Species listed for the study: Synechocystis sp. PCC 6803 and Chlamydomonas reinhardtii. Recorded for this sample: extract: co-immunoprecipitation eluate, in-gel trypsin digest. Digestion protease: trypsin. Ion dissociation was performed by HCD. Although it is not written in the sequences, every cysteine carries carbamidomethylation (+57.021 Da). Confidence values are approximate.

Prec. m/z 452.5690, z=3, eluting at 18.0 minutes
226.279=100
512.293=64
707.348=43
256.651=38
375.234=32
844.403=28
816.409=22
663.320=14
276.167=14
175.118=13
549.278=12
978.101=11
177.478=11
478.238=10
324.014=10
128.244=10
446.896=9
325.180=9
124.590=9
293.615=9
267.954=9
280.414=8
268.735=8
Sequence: RYASATGHHVTR - high, 99%
Modified residues: none; Mass error: -0.2 ppm; Explained intensity: 60%; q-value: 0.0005; Precursor neutral mass: 1354.685 Da; Residues whose order the peaks leave open: R1-S4, T6-G7
Peak assignments:
175.118 y(1)
256.651 y(4)^2
276.167 y(2)
325.180 y(5)^2
375.234 y(3)
446.896 p-NH3^3
478.238 b(4)
512.293 y(4)
549.278 b(5)
707.348 b(7)
816.409 a(8)
844.403 b(8)